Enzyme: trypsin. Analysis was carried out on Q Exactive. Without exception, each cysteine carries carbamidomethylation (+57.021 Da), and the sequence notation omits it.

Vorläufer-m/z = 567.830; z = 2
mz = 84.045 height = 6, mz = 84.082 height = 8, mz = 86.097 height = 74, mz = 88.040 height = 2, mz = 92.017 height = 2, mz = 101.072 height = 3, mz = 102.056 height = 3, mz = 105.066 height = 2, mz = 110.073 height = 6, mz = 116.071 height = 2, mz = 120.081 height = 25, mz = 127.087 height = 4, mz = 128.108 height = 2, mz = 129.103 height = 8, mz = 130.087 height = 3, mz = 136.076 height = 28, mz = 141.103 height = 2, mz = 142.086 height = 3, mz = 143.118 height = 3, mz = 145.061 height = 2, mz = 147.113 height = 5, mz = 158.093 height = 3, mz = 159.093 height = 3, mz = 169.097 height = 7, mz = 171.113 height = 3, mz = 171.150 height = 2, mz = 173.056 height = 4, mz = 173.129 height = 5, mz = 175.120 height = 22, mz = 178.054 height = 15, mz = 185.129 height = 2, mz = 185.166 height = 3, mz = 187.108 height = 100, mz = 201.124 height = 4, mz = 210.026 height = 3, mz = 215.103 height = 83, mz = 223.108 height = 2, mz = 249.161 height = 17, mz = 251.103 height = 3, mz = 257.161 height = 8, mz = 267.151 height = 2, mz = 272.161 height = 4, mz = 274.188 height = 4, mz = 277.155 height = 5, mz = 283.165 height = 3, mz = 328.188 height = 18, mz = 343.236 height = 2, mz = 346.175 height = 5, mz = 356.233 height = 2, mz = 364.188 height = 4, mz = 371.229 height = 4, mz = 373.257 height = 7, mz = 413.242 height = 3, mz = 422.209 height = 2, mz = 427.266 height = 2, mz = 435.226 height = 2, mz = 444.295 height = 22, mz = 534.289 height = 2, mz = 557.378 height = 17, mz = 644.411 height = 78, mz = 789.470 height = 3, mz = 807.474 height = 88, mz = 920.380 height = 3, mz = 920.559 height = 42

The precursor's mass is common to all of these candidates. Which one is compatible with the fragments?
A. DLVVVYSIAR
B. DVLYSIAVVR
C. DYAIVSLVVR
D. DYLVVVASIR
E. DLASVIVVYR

DVLYSIAVVR, labeled B.

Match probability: 0.99
Ions assigned:
86.097	imm(L/I)
88.040	a1
136.076	imm(Y)
143.118	AV-CO internal
158.093	y1-NH3
171.113	AV internal
173.129	SI-CO internal
175.120	y1
185.129	IA internal
187.108	a2
201.124	SI internal
215.103	b2
223.108	YS-CO internal
249.161	LY-CO internal
251.103	YS internal
257.161	y2-NH3
272.161	SIA internal
274.188	y2
277.155	LY internal
328.188	b3
346.175	LYS-H2O internal
356.233	y3-NH3
364.188	LYS internal
371.229	SIAV internal
373.257	y3
427.266	y4-NH3
435.226	YSIA internal
444.295	y4
557.378	y5
644.411	y6
789.470	y7-H2O
807.474	y7
920.559	y8